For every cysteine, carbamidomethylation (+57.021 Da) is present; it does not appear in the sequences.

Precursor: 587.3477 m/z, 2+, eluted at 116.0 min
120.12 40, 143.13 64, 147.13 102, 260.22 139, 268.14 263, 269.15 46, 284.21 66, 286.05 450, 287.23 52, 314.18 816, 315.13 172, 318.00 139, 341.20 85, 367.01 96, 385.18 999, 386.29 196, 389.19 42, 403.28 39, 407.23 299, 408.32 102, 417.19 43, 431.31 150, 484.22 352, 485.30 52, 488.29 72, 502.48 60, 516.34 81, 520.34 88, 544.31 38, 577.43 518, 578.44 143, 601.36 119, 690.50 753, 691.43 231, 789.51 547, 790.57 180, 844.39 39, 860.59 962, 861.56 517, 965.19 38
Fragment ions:
y_1 147.13
y_2 260.22
y_3 407.23
y_4 520.34
y_5 577.43
y_6 690.50
y_7 789.51
y_8 860.59
y_10++ 516.34
b_3 314.18
b_4 385.18
b_5 484.22
y_3-H2O 389.19
y_4-H2O 502.48
a_3 286.05
imm F 120.12
b_4 isotope 386.29
y_3 isotope 408.32
b_5 isotope 485.30
y_6 isotope 691.43
y_7 isotope 790.57
y_8 isotope 861.56
Peptide: [Formyl]-DGIAVIGIFLK [tentative, 60%]; [Formyl]-DGLAVLGIFLK [doubtful, 25%]; none of these [doubtful, 15%]
Precursor neutral mass: 1172.681 Da

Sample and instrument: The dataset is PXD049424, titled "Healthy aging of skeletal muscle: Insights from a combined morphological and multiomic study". The specimen is from Homo sapiens. The sample: material: skeletal muscle biopsy; clinical group: healthy (no neuromuscular disorder); extract: whole tissue protein lysate, tryptic digest. Enzyme: trypsin. Mass spectrometer: Orbitrap Fusion Lumos. Fragmentation method: HCD. Fragment masses are of low resolution, good to about 0.5 m/z.